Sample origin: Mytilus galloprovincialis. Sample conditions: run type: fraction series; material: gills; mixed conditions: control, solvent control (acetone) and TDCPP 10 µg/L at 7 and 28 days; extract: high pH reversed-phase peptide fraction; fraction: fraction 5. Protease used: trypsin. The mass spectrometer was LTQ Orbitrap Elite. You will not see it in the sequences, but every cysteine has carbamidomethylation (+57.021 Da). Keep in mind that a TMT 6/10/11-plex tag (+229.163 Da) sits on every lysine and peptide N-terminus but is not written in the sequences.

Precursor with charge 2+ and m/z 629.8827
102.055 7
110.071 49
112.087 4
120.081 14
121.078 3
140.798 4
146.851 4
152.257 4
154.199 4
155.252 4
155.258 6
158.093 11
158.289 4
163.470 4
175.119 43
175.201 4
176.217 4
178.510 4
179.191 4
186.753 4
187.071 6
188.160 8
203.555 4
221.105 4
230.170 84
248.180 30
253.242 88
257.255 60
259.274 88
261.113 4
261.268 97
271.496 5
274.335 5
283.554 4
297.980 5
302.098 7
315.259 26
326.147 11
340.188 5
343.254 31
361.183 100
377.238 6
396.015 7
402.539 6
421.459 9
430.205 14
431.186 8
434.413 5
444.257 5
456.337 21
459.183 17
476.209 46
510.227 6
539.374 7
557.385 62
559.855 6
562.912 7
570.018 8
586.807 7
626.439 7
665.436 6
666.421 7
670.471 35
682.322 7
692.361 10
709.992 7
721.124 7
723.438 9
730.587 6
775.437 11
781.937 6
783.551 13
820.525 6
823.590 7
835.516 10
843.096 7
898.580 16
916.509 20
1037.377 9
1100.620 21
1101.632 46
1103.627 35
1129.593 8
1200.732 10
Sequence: ILTLIN[+0.9840]GER
Confidence: firm
Modifications: deamidation on N6
Calculated monoisotopic mass: 1257.7495 Da
Precursor error: +1.0 ppm
Matched intensity: 38%
Backbone bonds with an ion: 7 of 8
Measured neutral mass: 1257.751 Da
Interpreted peaks: 102.055: immonium E; 112.087: immonium R-NH3; 158.093: y1-NH3+; 175.119: y1+; 230.170: tag ion; 302.098: int. N[+0.9840]GE; 315.259: a1+; 343.254: b1+; 361.183: y3+; 456.337: b2+; 459.183: y4-NH3+; 476.209: y4+; 539.374: b3-H2O+; 557.385: b3+; 670.471: b4+; 783.551: b5+; 898.580: b6+; 916.509: y8+